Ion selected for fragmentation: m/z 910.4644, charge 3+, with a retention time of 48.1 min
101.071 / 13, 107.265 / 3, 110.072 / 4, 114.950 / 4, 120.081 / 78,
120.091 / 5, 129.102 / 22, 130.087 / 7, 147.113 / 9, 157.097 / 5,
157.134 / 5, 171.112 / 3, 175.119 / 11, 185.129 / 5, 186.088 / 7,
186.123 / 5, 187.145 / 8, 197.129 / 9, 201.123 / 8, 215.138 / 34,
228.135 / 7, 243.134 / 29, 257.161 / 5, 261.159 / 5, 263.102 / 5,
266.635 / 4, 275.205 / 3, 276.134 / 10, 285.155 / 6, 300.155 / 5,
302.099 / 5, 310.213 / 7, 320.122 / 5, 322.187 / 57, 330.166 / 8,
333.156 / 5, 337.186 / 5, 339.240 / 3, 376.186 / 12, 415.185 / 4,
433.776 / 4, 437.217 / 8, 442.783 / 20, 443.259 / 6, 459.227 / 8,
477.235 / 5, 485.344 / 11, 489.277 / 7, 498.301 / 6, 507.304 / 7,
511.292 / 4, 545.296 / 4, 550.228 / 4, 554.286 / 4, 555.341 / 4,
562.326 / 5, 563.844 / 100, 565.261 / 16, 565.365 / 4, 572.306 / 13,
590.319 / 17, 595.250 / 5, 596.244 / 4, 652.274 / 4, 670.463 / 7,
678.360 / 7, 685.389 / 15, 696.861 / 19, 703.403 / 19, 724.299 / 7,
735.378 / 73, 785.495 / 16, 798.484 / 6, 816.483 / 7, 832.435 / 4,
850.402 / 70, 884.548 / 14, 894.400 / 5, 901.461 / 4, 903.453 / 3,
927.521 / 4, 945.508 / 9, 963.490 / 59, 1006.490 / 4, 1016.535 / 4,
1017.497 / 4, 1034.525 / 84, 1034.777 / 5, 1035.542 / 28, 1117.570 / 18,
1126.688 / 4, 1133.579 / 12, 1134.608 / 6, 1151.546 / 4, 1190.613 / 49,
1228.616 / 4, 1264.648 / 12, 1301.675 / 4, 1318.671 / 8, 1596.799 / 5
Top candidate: LTLDFLLEGDFFQGVALDGIQDFR, almost certain, 99%
Molecular formula: C127H189N29O38; Precursor mass error: -1.3 ppm; Share of listed intensity explained: 67%; Backbone bonds with an ion: 18 of 23; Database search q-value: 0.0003; Protein match: Viral coat protein P2 N-terminal domain-containing protein (EAY07_15855, A0AAW4ARE3); Residues: 217-240; Species: Vibrio anguillarum; Measured neutral mass: 2728.371 Da; Residues the ladder does not order: L1-T2, L3-D4, E8-D10, I20-Q21
Assigned peaks: 1034.53 [y9], 120.08 [imm. F], 735.38 [y6], 850.40 [y7], 963.49 [y8], 322.19 [y2], 1190.61 [y11], 215.14 [b2], 243.13 [int(LE)], 129.10 [int(GV-CO)], 703.40 [b6], 1117.57 [b10], 590.32 [b5], 685.39 [b6-H2O], 101.07 [imm. Q], 572.31 [b5-H2O], 376.19 [int(LDF)], 1133.58 [y10], 1264.65 [b11], 175.12 [y1], 276.13 [int(FQ)], 197.13 [b2-H2O], 187.15 [a2], 1318.67 [y12], 437.22 [y3], 330.17 [int(TLD)], 186.09 [int(QG)], 228.14 [int(GVA)], 678.36 [y5], 816.48 [b7], 310.21 [b3-H2O], 443.26 [b4], 798.48 [b7-H2O], 285.16 [int(QGV)], 263.10 [int(DF)], 157.13 [int(AL-CO)], 185.13 [int(AL)], 562.33 [a5], 1596.80 [b14], 261.16 [int(FL)], 300.16 [int(LEG)], 320.12 [int(GDF)], 333.16 [int(FQG)], 302.10 [int(EGD)], 477.24 [int(TLDF)], 157.10 [int(GV)], 1016.54 [y9-H2O], 927.52 [b8-H2O], 415.19 [int(LEGD)], 1017.50 [y9-NH3], 171.11 [int(VA)]

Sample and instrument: The study's record names Vibrio anguillarum and Elsinorevirus NO16. Recorded for this sample: strain: NO16; material: purified virions; extract: S-Trap trypsin digestion; genome: MH730557. Enzymatic digestion was performed using trypsin. Fragmentation: HCD; instrument: Orbitrap Exploris 240.